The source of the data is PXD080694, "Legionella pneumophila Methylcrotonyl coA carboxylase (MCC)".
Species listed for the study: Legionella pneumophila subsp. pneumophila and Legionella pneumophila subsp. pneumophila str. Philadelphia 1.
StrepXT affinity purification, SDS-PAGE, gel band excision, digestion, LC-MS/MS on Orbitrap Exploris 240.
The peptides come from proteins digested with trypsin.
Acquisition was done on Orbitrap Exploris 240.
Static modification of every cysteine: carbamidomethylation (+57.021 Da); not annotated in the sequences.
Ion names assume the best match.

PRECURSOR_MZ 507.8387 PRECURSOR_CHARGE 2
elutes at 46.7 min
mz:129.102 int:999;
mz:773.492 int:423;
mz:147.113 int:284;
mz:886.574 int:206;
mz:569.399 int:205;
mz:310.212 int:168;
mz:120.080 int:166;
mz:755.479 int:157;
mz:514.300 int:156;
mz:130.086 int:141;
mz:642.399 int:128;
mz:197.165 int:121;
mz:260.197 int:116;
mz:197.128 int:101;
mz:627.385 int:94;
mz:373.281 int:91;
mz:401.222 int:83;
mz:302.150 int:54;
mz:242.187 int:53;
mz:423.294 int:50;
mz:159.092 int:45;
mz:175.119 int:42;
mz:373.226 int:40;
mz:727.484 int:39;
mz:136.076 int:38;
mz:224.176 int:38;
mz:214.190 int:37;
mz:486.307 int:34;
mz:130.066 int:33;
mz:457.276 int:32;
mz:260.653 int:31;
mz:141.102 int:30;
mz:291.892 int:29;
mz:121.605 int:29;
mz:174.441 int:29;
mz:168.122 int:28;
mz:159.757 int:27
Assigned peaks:
129.102 → y1-H2O
773.492 → y7
147.113 → y1
886.574 → y8
569.399 → y5
310.212 → int. PVL
120.080 → F immonium
755.479 → b7
130.086 → y1-NH3
642.399 → b6
260.197 → y2
197.128 → int. PV
373.281 → y3
302.150 → int. GFP
242.187 → b2
423.294 → int. PVLI
727.484 → a7
224.176 → b2-H2O
214.190 → a2
Interpretation: KIGFPVLIK
Chance of being right: 99%
Also possible: none close
Modified residues: none
Calculated monoisotopic mass: 1013.6637 Da
Error: -0.9 ppm
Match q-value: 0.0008
Source protein: Biotin carboxylase (lpg1829, Q5ZUG9)
Location: 173-181
Measured neutral mass: 1013.663 Da
Order taken from the database: G3-F4, P5-V6